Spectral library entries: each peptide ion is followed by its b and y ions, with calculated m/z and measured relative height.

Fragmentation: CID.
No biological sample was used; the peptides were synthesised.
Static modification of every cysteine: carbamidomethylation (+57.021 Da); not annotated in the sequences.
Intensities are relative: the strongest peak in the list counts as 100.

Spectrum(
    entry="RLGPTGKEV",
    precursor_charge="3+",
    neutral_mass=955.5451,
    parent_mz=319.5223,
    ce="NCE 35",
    ms2=[
    (118.086,8,"y1"),
    (188.116,1,"y3 2+"),
    (212.637,1,"b4 2+"),
    (216.626,1,"y4 2+"),
    (247.129,1,"y2"),
    (263.161,1,"b5 2+"),
    (267.150,1,"y5 2+"),
    (270.192,1,"b2"),
    (327.214,1,"b3"),
    (344.187,1,"y7 2+"),
    (400.729,3,"y8 2+"),
    (420.240,100,"b8 2+"),
    (424.267,1,"b4"),
    (432.245,1,"y4"),
    (525.314,1,"b5"),
    (533.293,1,"y5"),
    (710.431,1,"b7")
]
)

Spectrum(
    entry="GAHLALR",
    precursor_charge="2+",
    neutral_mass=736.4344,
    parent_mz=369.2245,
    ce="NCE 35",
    ms2=[
    (129.066,1,"b2"),
    (175.119,5,"y1"),
    (190.108,1,"b4 2+"),
    (266.125,19,"b3"),
    (282.169,1,"b6 2+"),
    (288.203,4,"y2"),
    (305.195,100,"y5 2+"),
    (340.714,6,"y6 2+"),
    (359.240,30,"y3"),
    (379.209,5,"b4"),
    (450.246,3,"b5"),
    (472.324,38,"y4"),
    (563.330,2,"b6"),
    (609.383,3,"y5"),
    (680.420,1,"y6")
]
)

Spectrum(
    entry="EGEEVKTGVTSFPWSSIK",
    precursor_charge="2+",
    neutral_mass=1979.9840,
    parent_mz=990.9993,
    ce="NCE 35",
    ms2=[
    (316.114,5,"b3"),
    (347.229,5,"y3"),
    (434.261,9,"y4"),
    (445.157,7,"b4"),
    (465.232,1,"b9 2+"),
    (544.225,14,"b5"),
    (559.272,1,"b11 2+"),
    (576.308,1,"y10 2+"),
    (620.340,5,"y5"),
    (632.806,2,"b12 2+"),
    (655.343,2,"y12 2+"),
    (672.320,10,"b6"),
    (681.333,3,"b13 2+"),
    (717.393,94,"y6"),
    (719.390,36,"y13 2+"),
    (768.925,38,"y14 2+"),
    (773.368,21,"b7"),
    (774.372,9,"b14 2+"),
    (830.389,8,"b8"),
    (833.446,10,"y15 2+"),
    (861.404,3,"b16 2+"),
    (864.461,32,"y7"),
    (897.967,15,"y16 2+"),
    (917.947,12,"b17 2+"),
    (926.478,42,"y17 2+"),
    (929.457,33,"b9"),
    (951.493,33,"y8"),
    (1030.505,11,"b10"),
    (1052.541,88,"y9"),
    (1117.537,10,"b11"),
    (1151.609,20,"y10"),
    (1208.631,90,"y11"),
    (1264.606,32,"b12"),
    (1309.679,100,"y12"),
    (1361.658,1,"b13"),
    (1437.774,48,"y13"),
    (1536.842,8,"y14"),
    (1547.738,4,"b14"),
    (1634.770,4,"b15"),
    (1665.885,1,"y15"),
    (1721.802,3,"b16"),
    (1834.886,3,"b17")
]
)

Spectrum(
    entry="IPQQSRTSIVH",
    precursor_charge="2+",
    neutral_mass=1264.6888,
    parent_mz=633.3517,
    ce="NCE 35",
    ms2=[
    (211.144,1,"b2"),
    (255.145,9,"y2"),
    (339.203,1,"b3"),
    (355.701,1,"b6 2+"),
    (368.229,1,"y3"),
    (400.225,1,"y7 2+"),
    (406.225,1,"b7 2+"),
    (449.741,7,"b8 2+"),
    (455.261,2,"y4"),
    (464.254,1,"y8 2+"),
    (467.261,1,"b4"),
    (506.283,5,"b9 2+"),
    (528.283,14,"y9 2+"),
    (554.293,2,"b5"),
    (555.817,11,"b10 2+"),
    (556.309,11,"y5"),
    (576.810,100,"y10 2+"),
    (710.394,3,"b6"),
    (712.410,2,"y6"),
    (799.442,6,"y7"),
    (811.442,2,"b7"),
    (898.474,6,"b8"),
    (927.501,7,"y8"),
    (1011.558,25,"b9"),
    (1055.559,8,"y9"),
    (1110.627,81,"b10"),
    (1152.612,1,"y10")
]
)

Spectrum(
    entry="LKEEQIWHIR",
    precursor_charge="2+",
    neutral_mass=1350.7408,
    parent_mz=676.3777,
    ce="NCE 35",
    ms2=[
    (242.186,17,"b2"),
    (288.203,13,"y2"),
    (314.669,1,"b5 2+"),
    (371.211,19,"b6 2+"),
    (371.229,19,"b3"),
    (425.262,49,"y3"),
    (464.250,3,"b7 2+"),
    (491.267,1,"y7 2+"),
    (500.271,10,"b4"),
    (555.788,29,"y8 2+"),
    (589.322,4,"b9 2+"),
    (611.341,100,"y4"),
    (619.836,30,"y9 2+"),
    (628.330,14,"b5"),
    (724.425,41,"y5"),
    (741.414,25,"b6"),
    (852.484,39,"y6"),
    (927.493,26,"b7"),
    (981.526,35,"y7"),
    (1064.552,19,"b8"),
    (1110.569,75,"y8"),
    (1177.636,19,"b9"),
    (1238.664,1,"y9")
]
)

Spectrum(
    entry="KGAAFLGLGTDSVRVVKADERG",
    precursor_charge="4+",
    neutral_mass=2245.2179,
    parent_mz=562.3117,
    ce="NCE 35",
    ms2=[
    (181.095,1,"y3 2+"),
    (186.124,1,"b2"),
    (232.140,2,"y2"),
    (238.137,1,"b5 2+"),
    (257.161,1,"b3"),
    (274.127,1,"y5 2+"),
    (291.831,1,"y8 3+"),
    (294.679,1,"b6 2+"),
    (323.190,2,"b7 2+"),
    (328.198,3,"b4"),
    (338.175,2,"y6 2+"),
    (343.865,1,"y9 3+"),
    (361.183,28,"y3"),
    (376.888,1,"y10 3+"),
    (379.732,2,"b8 2+"),
    (387.709,1,"y7 2+"),
    (405.898,12,"y11 3+"),
    (408.242,1,"b9 2+"),
    (437.243,1,"y8 2+"),
    (444.241,4,"y12 3+"),
    (475.266,13,"b5"),
    (476.210,7,"y4"),
    (477.923,12,"y13 3+"),
    (496.930,29,"y14 3+"),
    (515.294,4,"y9 2+"),
    (516.280,5,"b11 2+"),
    (524.635,8,"b16 3+"),
    (534.625,11,"y15 3+"),
    (547.247,21,"y5"),
    (553.632,53,"y16 3+"),
    (567.333,1,"b17 3+"),
    (588.350,7,"b6"),
    (591.327,7,"y17 3+"),
    (608.344,17,"y11 2+"),
    (609.330,2,"b13 2+"),
    (629.355,24,"b19 3+"),
    (640.350,5,"y18 3+"),
    (645.372,33,"b7"),
    (664.029,4,"y19 3+"),
    (665.857,24,"y12 2+"),
    (672.369,2,"b20 3+"),
    (675.342,8,"y6"),
    (687.380,2,"b14 2+"),
    (716.381,22,"y13 2+"),
    (724.403,3,"b21 3+"),
    (736.915,10,"b15 2+"),
    (744.892,100,"y14 2+"),
    (758.456,12,"b8"),
    (774.410,1,"y7"),
    (786.449,11,"b16 2+"),
    (801.434,8,"y15 2+"),
    (815.477,5,"b9"),
    (829.945,31,"y16 2+"),
    (850.496,4,"b17 2+"),
    (873.479,1,"y8"),
    (886.487,7,"y17 2+"),
    (916.525,1,"b10"),
    (943.528,1,"b19 2+"),
    (960.021,1,"y18 2+"),
    (995.539,1,"y19 2+"),
    (1031.552,2,"b11"),
    (1128.648,3,"y10"),
    (1217.652,1,"b13")
]
)